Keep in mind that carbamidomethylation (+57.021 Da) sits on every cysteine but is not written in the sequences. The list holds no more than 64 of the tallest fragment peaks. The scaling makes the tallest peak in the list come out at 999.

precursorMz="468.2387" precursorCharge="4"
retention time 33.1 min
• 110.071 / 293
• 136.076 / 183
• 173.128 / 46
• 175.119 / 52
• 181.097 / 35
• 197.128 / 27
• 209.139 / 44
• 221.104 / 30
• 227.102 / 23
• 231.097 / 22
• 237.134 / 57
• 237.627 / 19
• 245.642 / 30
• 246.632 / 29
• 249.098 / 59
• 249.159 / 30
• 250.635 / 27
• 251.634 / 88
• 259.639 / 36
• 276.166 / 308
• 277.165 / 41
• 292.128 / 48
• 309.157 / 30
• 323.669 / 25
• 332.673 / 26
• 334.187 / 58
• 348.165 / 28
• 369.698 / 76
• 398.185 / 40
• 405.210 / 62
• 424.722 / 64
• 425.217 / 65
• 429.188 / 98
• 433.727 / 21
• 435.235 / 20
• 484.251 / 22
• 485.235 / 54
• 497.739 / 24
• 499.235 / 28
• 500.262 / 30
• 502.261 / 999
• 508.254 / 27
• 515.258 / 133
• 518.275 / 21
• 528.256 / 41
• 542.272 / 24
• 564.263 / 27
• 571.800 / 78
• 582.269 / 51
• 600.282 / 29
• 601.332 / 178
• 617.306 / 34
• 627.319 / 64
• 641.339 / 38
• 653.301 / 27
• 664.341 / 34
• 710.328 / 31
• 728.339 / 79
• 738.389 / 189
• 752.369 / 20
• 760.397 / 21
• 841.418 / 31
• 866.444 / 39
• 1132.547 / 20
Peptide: M[Oxidation]LHTTQLYQHVPETR (0.99)
Modifications: oxidation on M1; Chemical formula: C81H128N24O25S; Monoisotopic mass: 1868.9203 Da; Precursor error: +2.9 ppm; Explained intensity: 83%; Bonds covered: 12 of 14; From protein: Histone deacetylase 11 (HDAC11, Q96DB2); Species: Homo sapiens
Identified fragments: y_4 (502.261); y_2 (276.166); imm(H) (110.071); y_6 (738.389); imm(Y) (136.076); y_5 (601.332); y_8++ (515.258); int YQH (429.188); y_4++ (251.634); b_6 (728.339); y_9++ (571.800); y_6++ (369.698); y_7-NH3++ (425.217); y_7-H2O++ (424.722); y_10-NH3++ (627.319); y_3 (405.210); b_3-CH4SO (334.187); int HV (237.134); y_4-NH3 (485.235); y_1 (175.119); b_5-H2O (582.269); int YQ (292.128); int HV-CO (209.139); int YQHV (528.256); b_3 (398.185); y_7 (866.444); b_6-CH4SO (664.341); b_6-H2O (710.328); b_7 (841.418); b_5 (600.282); b_4 (499.235); b_2-CH4SO (197.128); int LYQH (542.272); int PE (227.102); y_4-H2O (484.251); int ET (231.097); y_7++ (433.727); b_4-CH4SO (435.235); b_9 (1132.547)

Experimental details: The sample derives from Homo sapiens. Digest: trypsin. Fragmentation was done with HCD.